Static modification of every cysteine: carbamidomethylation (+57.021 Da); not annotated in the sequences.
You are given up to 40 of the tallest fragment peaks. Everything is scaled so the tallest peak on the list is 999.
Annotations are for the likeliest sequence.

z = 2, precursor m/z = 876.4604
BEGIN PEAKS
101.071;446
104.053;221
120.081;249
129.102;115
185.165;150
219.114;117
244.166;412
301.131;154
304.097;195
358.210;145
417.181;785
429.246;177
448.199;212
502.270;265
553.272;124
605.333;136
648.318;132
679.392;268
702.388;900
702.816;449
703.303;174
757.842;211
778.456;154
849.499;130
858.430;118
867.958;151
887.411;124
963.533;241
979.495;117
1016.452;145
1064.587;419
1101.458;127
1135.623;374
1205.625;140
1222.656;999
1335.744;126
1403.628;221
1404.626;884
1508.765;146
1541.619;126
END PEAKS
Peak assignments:
244.166  y2
358.210  y3
429.246  y4
679.392  y6
778.456  y7
849.499  y8
963.533  y9
1064.587  y10
1135.623  y11
1222.656  y12
1335.744  y13
417.181  b4
1508.765  b15
129.102  y1-18
1205.625  y12-17
867.958  precursor-17(2+)
304.097  int. GMD
104.053  imm M
Peptide call: LGMDISATNAVHIANPK
Reliability: 99%
Lower-ranked matches: none in contention
PTMs: none
Chemical formula: C75H126N22O24S
Theoretical neutral mass: 1750.9036 Da
Mass error: +1.5 ppm
Backbone bonds with an ion: 11 of 16
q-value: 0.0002
Taxon: Gallus gallus
Precursor neutral mass: 1750.906 Da
Residues whose order the peaks leave open: L1-D4, H12-I13, P16-K17

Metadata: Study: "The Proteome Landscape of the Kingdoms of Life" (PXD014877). Protease for the digest: trypsin. Tandem mass spectra were obtained on Q Exactive by means of HCD fragmentation.